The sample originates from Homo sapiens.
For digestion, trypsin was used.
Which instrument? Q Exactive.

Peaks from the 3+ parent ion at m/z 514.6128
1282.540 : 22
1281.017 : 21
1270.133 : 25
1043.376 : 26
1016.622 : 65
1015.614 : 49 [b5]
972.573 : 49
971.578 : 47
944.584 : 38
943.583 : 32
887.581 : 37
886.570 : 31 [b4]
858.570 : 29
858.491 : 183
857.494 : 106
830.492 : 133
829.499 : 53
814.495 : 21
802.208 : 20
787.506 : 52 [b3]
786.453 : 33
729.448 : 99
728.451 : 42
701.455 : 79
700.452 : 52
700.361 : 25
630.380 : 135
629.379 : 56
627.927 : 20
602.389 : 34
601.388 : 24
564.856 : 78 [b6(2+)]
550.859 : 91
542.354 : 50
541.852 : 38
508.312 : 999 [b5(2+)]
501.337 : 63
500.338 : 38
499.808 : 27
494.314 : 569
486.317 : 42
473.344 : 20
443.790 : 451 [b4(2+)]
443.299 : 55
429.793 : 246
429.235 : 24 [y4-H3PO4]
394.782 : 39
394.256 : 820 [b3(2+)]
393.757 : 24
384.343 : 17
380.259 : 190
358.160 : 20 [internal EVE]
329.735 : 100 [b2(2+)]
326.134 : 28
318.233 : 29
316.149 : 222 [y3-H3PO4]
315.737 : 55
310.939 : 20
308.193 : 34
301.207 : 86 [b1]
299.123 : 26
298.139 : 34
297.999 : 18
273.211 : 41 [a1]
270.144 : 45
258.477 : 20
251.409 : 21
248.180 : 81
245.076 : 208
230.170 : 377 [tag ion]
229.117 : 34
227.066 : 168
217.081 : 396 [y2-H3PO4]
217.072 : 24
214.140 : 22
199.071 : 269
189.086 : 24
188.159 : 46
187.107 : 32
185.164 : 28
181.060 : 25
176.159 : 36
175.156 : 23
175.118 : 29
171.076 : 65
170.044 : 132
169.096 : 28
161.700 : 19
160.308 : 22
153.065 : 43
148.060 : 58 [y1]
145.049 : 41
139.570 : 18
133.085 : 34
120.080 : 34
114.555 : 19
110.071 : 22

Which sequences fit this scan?
[TMT6plex]-AK[TMT6plex]EVELVS[Phospho]E 99%

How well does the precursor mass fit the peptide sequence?
Theory gives m/z 514.6125; the error is then +0.7 ppm.

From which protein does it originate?
H/ACA ribonucleoprotein complex subunit DKC1 (DKC1, O60832), residues 506 to 514.

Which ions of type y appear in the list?
y1.